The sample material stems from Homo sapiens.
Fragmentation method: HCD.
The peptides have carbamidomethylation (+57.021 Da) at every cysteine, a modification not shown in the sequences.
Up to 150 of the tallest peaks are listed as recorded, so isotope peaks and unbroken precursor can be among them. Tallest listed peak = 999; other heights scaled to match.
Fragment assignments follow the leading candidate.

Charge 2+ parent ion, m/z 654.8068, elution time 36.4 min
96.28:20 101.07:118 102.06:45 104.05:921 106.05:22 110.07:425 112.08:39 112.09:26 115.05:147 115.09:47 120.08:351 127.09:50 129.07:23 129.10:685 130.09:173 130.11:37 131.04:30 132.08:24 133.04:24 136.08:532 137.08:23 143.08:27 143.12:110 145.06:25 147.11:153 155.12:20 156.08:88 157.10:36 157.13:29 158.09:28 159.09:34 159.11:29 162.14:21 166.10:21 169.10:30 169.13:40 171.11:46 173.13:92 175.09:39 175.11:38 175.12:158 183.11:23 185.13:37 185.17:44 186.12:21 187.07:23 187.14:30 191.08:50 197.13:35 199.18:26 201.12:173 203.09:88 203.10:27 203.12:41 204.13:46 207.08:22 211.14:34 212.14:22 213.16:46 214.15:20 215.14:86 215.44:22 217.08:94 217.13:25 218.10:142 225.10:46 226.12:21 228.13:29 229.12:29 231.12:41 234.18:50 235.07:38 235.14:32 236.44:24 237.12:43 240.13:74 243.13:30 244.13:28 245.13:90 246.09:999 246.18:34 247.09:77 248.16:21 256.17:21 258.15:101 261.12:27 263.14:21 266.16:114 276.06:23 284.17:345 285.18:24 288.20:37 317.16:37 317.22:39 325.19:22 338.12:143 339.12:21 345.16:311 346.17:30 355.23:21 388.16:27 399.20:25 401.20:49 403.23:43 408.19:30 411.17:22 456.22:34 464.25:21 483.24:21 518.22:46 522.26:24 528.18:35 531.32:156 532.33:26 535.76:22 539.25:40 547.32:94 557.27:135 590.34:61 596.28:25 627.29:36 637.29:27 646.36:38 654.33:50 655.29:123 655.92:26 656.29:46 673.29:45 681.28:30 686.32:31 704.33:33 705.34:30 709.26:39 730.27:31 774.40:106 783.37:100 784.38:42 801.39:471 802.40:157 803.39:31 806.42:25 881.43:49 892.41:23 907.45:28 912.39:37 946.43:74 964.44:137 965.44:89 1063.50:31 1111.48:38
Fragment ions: b2 246.09; immonium M 104.05; y1-H2O 129.10; immonium Y 136.08; y7 801.39; immonium H 110.07; immonium F 120.08; y2 284.17; b3 345.16; y1-NH3 130.09; y7 M+1 802.40; y1 147.11; b1 115.05; a2 218.10; y8 964.44; y5 557.27; PFTGDH internal 655.29; y2-H2O 266.16; y7-H2O 783.37; PF internal 245.13; y8 M+1 965.44; b2 M+1 247.09; y8-H2O 946.43; y7++ 401.20; PFTGDH internal M+1 656.29; PFTGD internal 518.22; MV-CO internal 203.12; MV internal 231.12; y5-H2O 539.25; y1-H2O M+1 130.11; a3 317.16; y4 456.22; y6 704.33; VY-CO internal 235.14; y6-H2O 686.32; y9 1063.50; YPF internal 408.19; y6 M+1 705.34; YP internal 261.12; y3 399.20; PF-CO internal 217.13; y2 M+1 285.18; b8-H2O 892.41; immonium Y M+1 137.08; VY internal 263.14
Possible peptides:
- [Carbamyl]-AMVYPFTGDHK - 0.99
Modified residues: carbamylation on the N-terminus | Precursor mass error: +1.7 ppm | Backbone bonds with an ion: 10 of 10 | Protein: ATP-citrate synthase (ACLY, P53396) | Taxon: Homo sapiens | Measured neutral mass: 1307.599 Da | Residues whose order the peaks leave open: none